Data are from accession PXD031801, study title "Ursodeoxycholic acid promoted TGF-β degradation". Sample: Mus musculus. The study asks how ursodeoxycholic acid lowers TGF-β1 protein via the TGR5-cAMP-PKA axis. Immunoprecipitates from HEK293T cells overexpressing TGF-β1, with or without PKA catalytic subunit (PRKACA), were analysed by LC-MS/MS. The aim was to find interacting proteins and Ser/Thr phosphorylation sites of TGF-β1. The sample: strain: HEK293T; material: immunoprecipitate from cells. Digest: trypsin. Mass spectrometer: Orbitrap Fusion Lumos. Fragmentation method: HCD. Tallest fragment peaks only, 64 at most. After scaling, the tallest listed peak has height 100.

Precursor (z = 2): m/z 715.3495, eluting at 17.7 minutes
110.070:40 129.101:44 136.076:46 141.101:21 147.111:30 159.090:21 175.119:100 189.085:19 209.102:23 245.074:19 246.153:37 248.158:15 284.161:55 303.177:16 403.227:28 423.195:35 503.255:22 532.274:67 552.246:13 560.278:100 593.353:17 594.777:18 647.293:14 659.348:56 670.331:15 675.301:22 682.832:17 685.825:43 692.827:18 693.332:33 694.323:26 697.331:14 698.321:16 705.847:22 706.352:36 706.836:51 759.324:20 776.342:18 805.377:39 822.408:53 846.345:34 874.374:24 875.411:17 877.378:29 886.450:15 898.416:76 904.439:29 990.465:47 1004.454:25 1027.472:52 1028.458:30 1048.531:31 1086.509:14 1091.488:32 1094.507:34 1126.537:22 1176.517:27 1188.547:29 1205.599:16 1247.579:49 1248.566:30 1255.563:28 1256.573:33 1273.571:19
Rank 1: [Delta:H(2)C(2)]-RAGELTEDEVER [good, 90%]
Monoisotopic mass: 1428.6845 Da | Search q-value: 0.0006 | Precursor neutral mass: 1428.684 Da | Residues whose order the peaks leave open: G3-E4
Peak identities:
175.119	y1
403.227	y3
423.195	b4-NH3
532.274	y4
647.293	y5
706.352	precursor-H2O++
706.836	precursor-NH3++
759.324	y6-NH3
776.342	y6
877.378	y7
898.416	b8
990.465	y8
1027.472	b9
1126.537	b10
1176.517	y10
1247.579	y11
1255.563	b11
1256.573	b11 isotope